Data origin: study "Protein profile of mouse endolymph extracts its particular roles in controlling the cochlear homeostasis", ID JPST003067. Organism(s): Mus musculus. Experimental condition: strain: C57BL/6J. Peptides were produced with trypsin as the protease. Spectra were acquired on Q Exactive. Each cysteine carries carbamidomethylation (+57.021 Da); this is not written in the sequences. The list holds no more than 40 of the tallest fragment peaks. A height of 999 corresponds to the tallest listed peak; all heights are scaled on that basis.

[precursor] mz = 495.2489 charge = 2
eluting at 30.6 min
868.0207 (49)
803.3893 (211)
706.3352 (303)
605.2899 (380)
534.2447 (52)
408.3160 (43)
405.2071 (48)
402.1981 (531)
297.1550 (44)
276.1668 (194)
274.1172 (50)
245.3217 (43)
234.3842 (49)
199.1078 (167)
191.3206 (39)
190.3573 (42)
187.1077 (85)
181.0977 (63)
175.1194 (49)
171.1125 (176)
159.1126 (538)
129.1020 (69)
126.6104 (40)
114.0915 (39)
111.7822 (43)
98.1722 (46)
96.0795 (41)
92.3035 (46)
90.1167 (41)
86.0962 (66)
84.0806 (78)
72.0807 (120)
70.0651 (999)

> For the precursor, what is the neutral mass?
Evaluating 2 × (m/z − 1.00728) gives 988.483 Da.

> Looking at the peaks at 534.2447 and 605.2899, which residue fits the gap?
gap=71.0452; residue=alanine (A); residue mass=71.0371

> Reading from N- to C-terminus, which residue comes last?
Arginine, symbol R.

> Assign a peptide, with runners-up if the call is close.
SVPTAEETR
Certainty: near certain, 99%

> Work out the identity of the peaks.
- P immonium, 70.0651
- a2, 159.1126
- y7(2+), 402.1981
- y5, 605.2899
- y6, 706.3352
- y7, 803.3893
- y2, 276.1668
- internal-PT-CO, 171.1125
- internal-PT, 199.1078
- V immonium, 72.0807
- b2, 187.1077
- internal-PT-H2O, 181.0977
- y4, 534.2447
- y1, 175.1194
- y3, 405.2071

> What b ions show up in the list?
b2.

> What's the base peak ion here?
The m/z 70.0651 peak is P immonium, meaning the immonium ion of proline.

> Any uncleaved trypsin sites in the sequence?
The peptide contains none.

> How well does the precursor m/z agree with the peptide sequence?
The expected m/z is 495.2485, making the error +0.7 ppm.